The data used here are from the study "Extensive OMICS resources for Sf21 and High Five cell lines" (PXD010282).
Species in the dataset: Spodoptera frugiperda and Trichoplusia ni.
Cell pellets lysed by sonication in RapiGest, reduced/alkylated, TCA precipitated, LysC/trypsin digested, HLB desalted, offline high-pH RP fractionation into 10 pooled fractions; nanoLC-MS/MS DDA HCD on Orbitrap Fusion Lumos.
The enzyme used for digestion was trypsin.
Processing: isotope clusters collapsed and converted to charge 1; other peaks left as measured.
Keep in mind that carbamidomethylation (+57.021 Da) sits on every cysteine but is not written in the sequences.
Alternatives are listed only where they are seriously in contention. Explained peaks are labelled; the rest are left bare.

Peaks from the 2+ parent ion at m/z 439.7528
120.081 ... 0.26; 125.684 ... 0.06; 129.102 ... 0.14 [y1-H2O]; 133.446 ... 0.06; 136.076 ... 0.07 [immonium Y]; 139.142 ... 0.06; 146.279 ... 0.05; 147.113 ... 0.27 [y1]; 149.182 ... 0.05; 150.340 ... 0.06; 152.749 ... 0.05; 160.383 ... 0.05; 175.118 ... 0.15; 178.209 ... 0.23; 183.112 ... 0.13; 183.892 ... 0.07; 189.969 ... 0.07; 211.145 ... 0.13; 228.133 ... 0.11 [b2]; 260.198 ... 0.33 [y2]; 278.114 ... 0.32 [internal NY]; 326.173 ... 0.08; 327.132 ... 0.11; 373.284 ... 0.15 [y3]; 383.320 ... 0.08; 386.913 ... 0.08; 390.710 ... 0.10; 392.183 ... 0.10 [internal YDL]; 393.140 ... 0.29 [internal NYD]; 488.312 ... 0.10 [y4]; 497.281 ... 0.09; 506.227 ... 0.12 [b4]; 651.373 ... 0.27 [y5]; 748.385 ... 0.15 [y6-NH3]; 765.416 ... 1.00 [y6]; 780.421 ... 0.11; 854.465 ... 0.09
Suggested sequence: INYDLLK
Confidence: more likely than not, 75%
Lower-ranked matches: INYDILK (less likely, 25%)
The I/L forms fit the peaks equally well.
Neutral mass: 877.491 Da